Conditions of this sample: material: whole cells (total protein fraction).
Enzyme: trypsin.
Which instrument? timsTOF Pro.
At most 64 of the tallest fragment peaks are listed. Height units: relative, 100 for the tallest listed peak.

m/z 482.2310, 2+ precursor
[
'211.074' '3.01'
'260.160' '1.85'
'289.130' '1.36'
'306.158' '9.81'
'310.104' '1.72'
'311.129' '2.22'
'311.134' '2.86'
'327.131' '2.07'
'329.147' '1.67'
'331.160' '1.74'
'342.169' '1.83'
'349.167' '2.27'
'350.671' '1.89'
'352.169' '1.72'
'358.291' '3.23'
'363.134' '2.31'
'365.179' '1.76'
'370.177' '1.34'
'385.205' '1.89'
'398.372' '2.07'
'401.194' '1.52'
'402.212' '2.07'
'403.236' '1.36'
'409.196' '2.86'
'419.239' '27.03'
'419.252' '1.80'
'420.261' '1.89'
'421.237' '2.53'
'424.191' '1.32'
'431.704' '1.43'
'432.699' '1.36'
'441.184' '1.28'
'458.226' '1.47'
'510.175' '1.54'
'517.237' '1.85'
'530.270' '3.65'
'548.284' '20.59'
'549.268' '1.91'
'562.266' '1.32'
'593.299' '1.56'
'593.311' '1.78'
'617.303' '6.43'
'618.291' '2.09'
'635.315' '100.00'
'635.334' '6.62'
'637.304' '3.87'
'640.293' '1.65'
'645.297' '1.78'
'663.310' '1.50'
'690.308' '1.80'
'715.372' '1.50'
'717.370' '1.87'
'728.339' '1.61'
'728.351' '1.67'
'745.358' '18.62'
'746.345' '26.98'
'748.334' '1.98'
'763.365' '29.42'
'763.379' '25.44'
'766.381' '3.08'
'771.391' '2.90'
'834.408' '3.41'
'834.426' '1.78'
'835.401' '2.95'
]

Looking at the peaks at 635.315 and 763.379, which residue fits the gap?
A gap of 128.064 fits glutamine (Q), residue mass 128.059.

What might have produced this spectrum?
EAQSELMR, probability 0.99

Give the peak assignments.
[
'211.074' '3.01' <?>
'260.160' '1.85' <?>
'289.130' '1.36' <y2-NH3>
'306.158' '9.81' <y2>
'310.104' '1.72' <?>
'311.129' '2.22' <?>
'311.134' '2.86' <b3-H2O>
'327.131' '2.07' <?>
'329.147' '1.67' <b3>
'331.160' '1.74' <?>
'342.169' '1.83' <?>
'349.167' '2.27' <?>
'350.671' '1.89' <?>
'352.169' '1.72' <?>
'358.291' '3.23' <?>
'363.134' '2.31' <?>
'365.179' '1.76' <?>
'370.177' '1.34' <?>
'385.205' '1.89' <?>
'398.372' '2.07' <?>
'401.194' '1.52' <?>
'402.212' '2.07' <y3-NH3>
'403.236' '1.36' <?>
'409.196' '2.86' <y7-NH3++>
'419.239' '27.03' <y3>
'419.252' '1.80' <?>
'420.261' '1.89' <?>
'421.237' '2.53' <?>
'424.191' '1.32' <?>
'431.704' '1.43' <?>
'432.699' '1.36' <?>
'441.184' '1.28' <?>
'458.226' '1.47' <internal QSEL>
'510.175' '1.54' <?>
'517.237' '1.85' <?>
'530.270' '3.65' <y4-H2O>
'548.284' '20.59' <y4>
'549.268' '1.91' <?>
'562.266' '1.32' <?>
'593.299' '1.56' <?>
'593.311' '1.78' <?>
'617.303' '6.43' <y5-H2O>
'618.291' '2.09' <y5-NH3>
'635.315' '100.00' <y5>
'635.334' '6.62' <?>
'637.304' '3.87' <?>
'640.293' '1.65' <b6-H2O>
'645.297' '1.78' <?>
'663.310' '1.50' <?>
'690.308' '1.80' <?>
'715.372' '1.50' <?>
'717.370' '1.87' <?>
'728.339' '1.61' <?>
'728.351' '1.67' <?>
'745.358' '18.62' <y6-H2O>
'746.345' '26.98' <y6-NH3>
'748.334' '1.98' <?>
'763.365' '29.42' <?>
'763.379' '25.44' <y6>
'766.381' '3.08' <?>
'771.391' '2.90' <?>
'834.408' '3.41' <y7>
'834.426' '1.78' <?>
'835.401' '2.95' <?>
]

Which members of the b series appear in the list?
b3.